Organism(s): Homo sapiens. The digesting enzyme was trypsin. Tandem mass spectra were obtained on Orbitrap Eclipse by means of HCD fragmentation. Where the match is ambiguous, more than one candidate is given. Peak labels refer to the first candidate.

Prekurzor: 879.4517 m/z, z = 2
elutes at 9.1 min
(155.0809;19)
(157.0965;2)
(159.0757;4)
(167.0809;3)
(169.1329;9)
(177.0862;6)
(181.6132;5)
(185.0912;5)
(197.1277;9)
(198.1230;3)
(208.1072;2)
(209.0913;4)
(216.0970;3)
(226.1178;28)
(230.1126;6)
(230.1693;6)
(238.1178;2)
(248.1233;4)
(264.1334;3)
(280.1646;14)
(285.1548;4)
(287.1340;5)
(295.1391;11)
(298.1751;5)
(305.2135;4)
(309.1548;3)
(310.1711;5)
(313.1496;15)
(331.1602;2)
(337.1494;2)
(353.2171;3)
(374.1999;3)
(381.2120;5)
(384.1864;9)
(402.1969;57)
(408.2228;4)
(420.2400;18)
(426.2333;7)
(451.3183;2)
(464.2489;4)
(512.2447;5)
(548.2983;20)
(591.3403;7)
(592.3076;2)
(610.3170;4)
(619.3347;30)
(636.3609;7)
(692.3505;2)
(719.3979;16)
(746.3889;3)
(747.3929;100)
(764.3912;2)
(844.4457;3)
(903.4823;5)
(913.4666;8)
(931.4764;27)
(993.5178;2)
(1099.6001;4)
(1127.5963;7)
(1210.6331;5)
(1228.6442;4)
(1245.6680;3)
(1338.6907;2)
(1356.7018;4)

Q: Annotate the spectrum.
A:
y2 +SA	177.0862
y3 +A	248.1233
y5 +PG	402.1969
b1 +(+304.21)-D	420.2400
b2 +Q	548.2983
b3 +A	619.3347
b4 +Q	747.3929
b5 +P	844.4457
b6 +S	931.4764
b8 +PV	1127.5963
b9 +T	1228.6442
b10 +Q	1356.7018
y2-H2O	159.0757
y3-H2O	230.1126
y4-H2O	287.1340
y5-H2O	384.1864
y6-H2O	512.2447
b6-H2O	913.4666
b9-H2O	1210.6331
a3	591.3403
a4	719.3979
a6	903.4823
a8	1099.6001
internal PG	155.0809
internal PS-CO	157.0965
internal PS-H2O	167.0809
internal PV-CO	169.1329
internal PS	185.0912
internal PV	197.1277
internal QP-CO	198.1230
internal GAS	216.0970
internal QP	226.1178
internal PVT-H2O	280.1646
internal QPS-H2O	295.1391
internal PVT	298.1751
internal QPS	313.1496
internal PSPV	381.2120
internal PVTQ	426.2333
internal PSPVTQ	610.3170
cleaved tag	305.2135

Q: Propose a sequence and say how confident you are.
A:
1) (+304.21)-DQAQPSPVTQPGASA: 99%

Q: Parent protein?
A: Signal peptide peptidase-like 2B (SPPL2B, Q8TCT7), residues 578 to 592.

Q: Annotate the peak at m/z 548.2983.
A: The peak at m/z 548.2983 is b2: the first 2 residues (DQ), charge 1+.

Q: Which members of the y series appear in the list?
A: y2, y3 and y5.